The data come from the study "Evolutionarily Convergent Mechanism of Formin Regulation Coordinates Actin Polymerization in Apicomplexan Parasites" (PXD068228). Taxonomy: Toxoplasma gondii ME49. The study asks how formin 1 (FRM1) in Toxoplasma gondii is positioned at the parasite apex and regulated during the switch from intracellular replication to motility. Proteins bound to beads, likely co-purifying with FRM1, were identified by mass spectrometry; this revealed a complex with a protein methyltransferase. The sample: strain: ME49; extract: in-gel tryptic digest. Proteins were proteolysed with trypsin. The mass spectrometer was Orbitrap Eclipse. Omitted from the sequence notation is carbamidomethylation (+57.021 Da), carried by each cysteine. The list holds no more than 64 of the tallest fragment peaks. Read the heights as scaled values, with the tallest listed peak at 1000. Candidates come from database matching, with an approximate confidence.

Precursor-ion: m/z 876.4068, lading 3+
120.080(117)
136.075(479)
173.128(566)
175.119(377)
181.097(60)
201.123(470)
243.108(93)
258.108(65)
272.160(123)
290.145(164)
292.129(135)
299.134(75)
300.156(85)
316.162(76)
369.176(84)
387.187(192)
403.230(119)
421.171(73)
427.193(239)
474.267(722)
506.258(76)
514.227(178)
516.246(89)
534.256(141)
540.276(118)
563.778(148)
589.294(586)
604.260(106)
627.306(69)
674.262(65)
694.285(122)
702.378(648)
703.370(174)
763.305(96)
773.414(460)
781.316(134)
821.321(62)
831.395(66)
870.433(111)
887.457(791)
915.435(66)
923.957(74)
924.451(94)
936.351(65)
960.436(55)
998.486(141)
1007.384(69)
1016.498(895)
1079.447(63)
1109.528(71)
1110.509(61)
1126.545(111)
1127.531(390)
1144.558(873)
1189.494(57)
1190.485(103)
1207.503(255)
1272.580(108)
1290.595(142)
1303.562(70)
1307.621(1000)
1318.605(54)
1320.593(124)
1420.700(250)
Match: SLADFCSPSNQLYQENALDALDR
Assignment confidence: near certain
Modified residues: only the fixed ones
Chemical formula: C111H171N31O41S
Theoretical neutral mass: 2626.1969 Da
Intensity explained: 90%
Protein match: Anonymous antigen-1, putative (TGME49_312630, S8ERI9)
Organism: Toxoplasma gondii
Stretches of unproven order: S1-L2, P8-N10
Peak assignments: immonium F (120.08), immonium Y (136.08), a2 (173.13), y1 (175.12), b2 (201.12), int. NQ (243.11), int. QE (258.11), b3 (272.16), y2 (290.15), int. YQ (292.13), int. PSN (299.13), int. LAD (300.16), b4-H2O (369.18), b4 (387.19), y3 (403.23), int. YQE (421.17), int. PSNQ (427.19), y4 (474.27), a5 (506.26), b5-H2O (516.25), b5 (534.26), int. PSNQL (540.28), y10-H2O^2 (563.78), y5 (589.29), b6 (694.29), y6 (702.38), b7-H2O (763.31), y7 (773.41), b7 (781.32), y8-NH3 (870.43), y8 (887.46), y16-NH3^2 (915.44), y16^2 (923.96), y16^2 iso1 (924.45), y9-H2O (998.49), y9 (1016.50), b10 (1079.45), y10-H2O (1126.55), y10-NH3 (1127.53), y10 (1144.56), b11-H2O (1189.49), b11-NH3 (1190.49), b11 (1207.50), y11-NH3 (1290.60), b12-NH3 (1303.56), y11 (1307.62), b12 (1320.59), y12 (1420.70)